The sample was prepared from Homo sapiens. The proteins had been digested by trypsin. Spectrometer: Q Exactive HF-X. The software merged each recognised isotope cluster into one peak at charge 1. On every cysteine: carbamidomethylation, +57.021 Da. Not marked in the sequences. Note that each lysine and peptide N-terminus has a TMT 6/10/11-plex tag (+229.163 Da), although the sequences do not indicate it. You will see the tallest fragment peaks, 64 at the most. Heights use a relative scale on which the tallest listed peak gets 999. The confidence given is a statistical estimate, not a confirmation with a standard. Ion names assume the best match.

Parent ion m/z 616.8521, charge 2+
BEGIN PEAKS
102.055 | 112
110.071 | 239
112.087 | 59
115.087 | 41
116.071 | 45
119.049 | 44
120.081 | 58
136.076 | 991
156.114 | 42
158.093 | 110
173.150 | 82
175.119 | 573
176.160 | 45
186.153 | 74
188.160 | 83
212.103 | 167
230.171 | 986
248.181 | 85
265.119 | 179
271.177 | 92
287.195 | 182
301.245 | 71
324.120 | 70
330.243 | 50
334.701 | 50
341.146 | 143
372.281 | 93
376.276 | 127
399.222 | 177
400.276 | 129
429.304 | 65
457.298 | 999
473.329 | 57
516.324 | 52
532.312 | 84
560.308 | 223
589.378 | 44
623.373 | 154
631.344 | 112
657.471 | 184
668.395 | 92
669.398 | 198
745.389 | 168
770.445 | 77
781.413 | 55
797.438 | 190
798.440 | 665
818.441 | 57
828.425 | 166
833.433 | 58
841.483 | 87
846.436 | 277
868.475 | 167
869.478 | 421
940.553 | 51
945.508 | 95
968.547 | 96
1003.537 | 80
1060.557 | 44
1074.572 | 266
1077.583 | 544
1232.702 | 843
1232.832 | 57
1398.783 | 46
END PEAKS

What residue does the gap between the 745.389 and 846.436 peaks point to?
Gap 101.047: threonine (T), residue mass 101.048.

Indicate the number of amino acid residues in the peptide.
A total of 9 residues.

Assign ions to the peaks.
112.09 (R-NH3 immonium), 158.09 (y1-NH3), 175.12 (y1), 230.17 (tag ion), 271.18 (y2-NH3), 287.20 (b1), 372.28 (a2), 400.28 (b2), 532.31 (a3), 560.31 (b3), 631.34 (b4), 745.39 (b5), 818.44 (a6), 828.43 (b6-H2O), 833.43 (y7), 846.44 (b6), 945.51 (b7), 1232.70 (precursor)

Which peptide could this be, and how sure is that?
GLCANTVLR (secure)

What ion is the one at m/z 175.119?
That peak, m/z 175.119, is y1: the last residue (R), charge 1+.

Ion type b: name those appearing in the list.
b1, b2, b3, b4, b5, b6 and b7.

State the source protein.
Leucine-rich repeat-containing protein 45 (LRRC45, Q96CN5), residues 81 to 89.